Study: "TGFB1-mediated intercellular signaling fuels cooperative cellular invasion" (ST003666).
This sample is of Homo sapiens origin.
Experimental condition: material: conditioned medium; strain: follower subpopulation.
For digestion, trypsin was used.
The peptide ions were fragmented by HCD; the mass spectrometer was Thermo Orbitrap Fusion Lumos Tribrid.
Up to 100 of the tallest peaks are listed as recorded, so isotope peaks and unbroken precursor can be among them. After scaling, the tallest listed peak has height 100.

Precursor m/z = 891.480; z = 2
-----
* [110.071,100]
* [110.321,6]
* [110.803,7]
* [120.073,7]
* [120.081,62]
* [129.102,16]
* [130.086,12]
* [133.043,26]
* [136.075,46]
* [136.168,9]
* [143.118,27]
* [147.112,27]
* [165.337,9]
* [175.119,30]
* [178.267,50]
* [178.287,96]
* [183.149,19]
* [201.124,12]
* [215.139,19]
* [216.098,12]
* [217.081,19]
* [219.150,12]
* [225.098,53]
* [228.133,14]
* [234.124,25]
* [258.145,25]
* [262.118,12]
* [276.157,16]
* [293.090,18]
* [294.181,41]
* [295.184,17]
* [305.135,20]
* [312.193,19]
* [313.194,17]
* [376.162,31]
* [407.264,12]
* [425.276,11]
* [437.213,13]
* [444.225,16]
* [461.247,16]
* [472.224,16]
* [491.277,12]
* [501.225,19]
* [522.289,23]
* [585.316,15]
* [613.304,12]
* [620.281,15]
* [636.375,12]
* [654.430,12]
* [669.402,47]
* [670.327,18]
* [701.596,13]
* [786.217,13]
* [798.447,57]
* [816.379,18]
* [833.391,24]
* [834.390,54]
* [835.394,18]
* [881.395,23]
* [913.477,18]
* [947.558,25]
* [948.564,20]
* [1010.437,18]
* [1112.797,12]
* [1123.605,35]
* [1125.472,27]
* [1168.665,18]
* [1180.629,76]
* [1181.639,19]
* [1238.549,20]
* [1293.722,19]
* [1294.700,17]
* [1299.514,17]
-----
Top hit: NFGGLLGPLDEPVAVQR - 99%
Modified residues: none
Molecular formula: C80H128N22O24
Calculated monoisotopic mass: 1780.9472 Da
Matched intensity: 26%
Backbone bonds with an ion: 9 of 16
Protein match: Xylosyltransferase 2 (XYLT2, Q9H1B5)
Residues: 661-677
Neutral mass: 1780.945 Da
Peak annotations: y11 = 1180.63; imm. F = 120.08; y7 = 798.45; y6 = 669.40; y10 = 1123.61; b4 = 376.16; y1 = 175.12; a2 = 234.12; y12 = 1293.72; y11 M+1 = 1181.64; y8 = 913.48; b5-17 = 472.22; internal GGL = 228.13; b2 = 262.12
Likely co-fragmented peptide: SESELIDELSEDFDR, charge 2, m/z 892.40; its peaks: b2 = 217.08; y3 = 437.21; y7 = 881.40; y8 = 1010.44; y9 = 1125.47; y10 = 1238.55